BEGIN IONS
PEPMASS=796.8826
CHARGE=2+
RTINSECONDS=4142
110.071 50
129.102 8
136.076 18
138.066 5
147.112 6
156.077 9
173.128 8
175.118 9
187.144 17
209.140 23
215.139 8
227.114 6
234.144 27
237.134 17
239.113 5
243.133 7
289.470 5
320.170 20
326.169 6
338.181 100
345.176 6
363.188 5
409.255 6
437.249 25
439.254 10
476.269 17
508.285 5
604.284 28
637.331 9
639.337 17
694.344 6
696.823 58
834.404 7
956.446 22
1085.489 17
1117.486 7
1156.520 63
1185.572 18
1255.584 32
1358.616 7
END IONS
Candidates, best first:
* SLHVAEGMEYLESK [firm]
Theoretical neutral mass: 1591.7552 Da
Matched intensity: 82%
Source protein: Megakaryocyte-associated tyrosine-protein kinase (MATK, P42679)
Location: 333-346
Organism: Homo sapiens
Observed mass: 1591.751 Da
Fragment assignments: immonium H at 110.07, y1-18 at 129.10, immonium Y at 136.08, y1 at 147.11, a2 at 173.13, int(HV-28) at 209.14, int(LE-28) at 215.14, y2 at 234.14, int(HV) at 237.13, int(LE) at 243.13, b3-18 at 320.17, b3 at 338.18, y3-18 at 345.18, y3 at 363.19, a4 at 409.26, b4 at 437.25, y4 at 476.27, b5 at 508.29, b6 at 637.33, y5 at 639.34, b7 at 694.34, y12(2+) at 696.82, y8 at 956.45, y9 at 1085.49, b10 at 1117.49, y10 at 1156.52, y11 at 1255.58

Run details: The sample was obtained from Homo sapiens. Sample conditions: strain: K562; treatment: none (nuclear proteome); extract: nuclear extract, FASP digest; method: label-free, SAX fractionation; fraction: SAX pH 4. These are HCD spectra.